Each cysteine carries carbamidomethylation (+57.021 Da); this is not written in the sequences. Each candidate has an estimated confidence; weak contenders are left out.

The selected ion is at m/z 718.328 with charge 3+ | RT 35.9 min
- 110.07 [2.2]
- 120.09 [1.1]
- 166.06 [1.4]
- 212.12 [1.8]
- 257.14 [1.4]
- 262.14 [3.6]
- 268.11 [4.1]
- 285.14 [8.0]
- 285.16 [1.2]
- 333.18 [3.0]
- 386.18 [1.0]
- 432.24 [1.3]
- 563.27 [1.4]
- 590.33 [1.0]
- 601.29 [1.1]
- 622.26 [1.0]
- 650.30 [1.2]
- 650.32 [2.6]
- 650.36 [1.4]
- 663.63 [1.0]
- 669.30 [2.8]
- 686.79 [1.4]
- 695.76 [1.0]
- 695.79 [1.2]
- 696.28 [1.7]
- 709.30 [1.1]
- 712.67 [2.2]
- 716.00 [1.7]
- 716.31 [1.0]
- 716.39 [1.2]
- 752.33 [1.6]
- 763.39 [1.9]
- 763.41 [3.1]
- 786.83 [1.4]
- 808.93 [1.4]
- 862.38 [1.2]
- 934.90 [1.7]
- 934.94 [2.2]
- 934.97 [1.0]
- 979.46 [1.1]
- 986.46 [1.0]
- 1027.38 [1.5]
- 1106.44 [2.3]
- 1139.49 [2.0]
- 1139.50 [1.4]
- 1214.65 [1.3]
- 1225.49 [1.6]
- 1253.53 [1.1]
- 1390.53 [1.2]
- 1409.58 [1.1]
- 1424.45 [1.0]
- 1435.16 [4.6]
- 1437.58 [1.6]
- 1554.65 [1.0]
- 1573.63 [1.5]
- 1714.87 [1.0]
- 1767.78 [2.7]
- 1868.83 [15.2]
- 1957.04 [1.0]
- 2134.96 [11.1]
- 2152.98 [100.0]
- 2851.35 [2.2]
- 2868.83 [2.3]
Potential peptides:
* FHTVRDEECSELSMVADK | very strong
Mods: only the fixed ones
Molecular formula: C89H141N25O33S2
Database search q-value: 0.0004
Measured neutral mass: 2151.962 Da
Order not fixed by the main ion series: V4-E8, S10-E11, S13-M14, D17-K18
Peaks accounted for:
- 110.07 [2.2] (H immonium)
- 120.09 [1.1] (?)
- 166.06 [1.4] (?)
- 212.12 [1.8] (?)
- 257.14 [1.4] (a2)
- 262.14 [3.6] (y2)
- 268.11 [4.1] (?)
- 285.14 [8.0] (b2)
- 285.16 [1.2] (?)
- 333.18 [3.0] (y3)
- 386.18 [1.0] (b3)
- 432.24 [1.3] (y4)
- 563.27 [1.4] (?)
- 590.33 [1.0] (?)
- 601.29 [1.1] (?)
- 622.26 [1.0] (b10-H2O++)
- 650.30 [1.2] (?)
- 650.32 [2.6] (y6)
- 650.36 [1.4] (?)
- 663.63 [1.0] (?)
- 669.30 [2.8] (y17+++)
- 686.79 [1.4] (b11-H2O++)
- 695.76 [1.0] (?)
- 695.79 [1.2] (b11++)
- 696.28 [1.7] (?)
- 709.30 [1.1] (?)
- 712.67 [2.2] (?)
- 716.00 [1.7] (?)
- 716.31 [1.0] (?)
- 716.39 [1.2] (?)
- 752.33 [1.6] (b12++)
- 763.39 [1.9] (?)
- 763.41 [3.1] (y7)
- 786.83 [1.4] (b13-H2O++)
- 808.93 [1.4] (?)
- 862.38 [1.2] (?)
- 934.90 [1.7] (?)
- 934.94 [2.2] (y16++)
- 934.97 [1.0] (?)
- 979.46 [1.1] (y9)
- 986.46 [1.0] (?)
- 1027.38 [1.5] (?)
- 1106.44 [2.3] (?)
- 1139.49 [2.0] (?)
- 1139.50 [1.4] (y10)
- 1214.65 [1.3] (?)
- 1225.49 [1.6] (?)
- 1253.53 [1.1] (?)
- 1390.53 [1.2] (?)
- 1409.58 [1.1] (?)
- 1424.45 [1.0] (?)
- 1435.16 [4.6] (?)
- 1437.58 [1.6] (?)
- 1554.65 [1.0] (?)
- 1573.63 [1.5] (?)
- 1714.87 [1.0] (?)
- 1767.78 [2.7] (y15)
- 1868.83 [15.2] (y16)
- 1957.04 [1.0] (?)
- 2134.96 [11.1] (?)
- 2152.98 [100.0] (?)
- 2851.35 [2.2] (?)
- 2868.83 [2.3] (?)

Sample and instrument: Species of origin: Mus musculus. The sample: material: urine. Protease used: trypsin. Which instrument? TripleTOF 5600.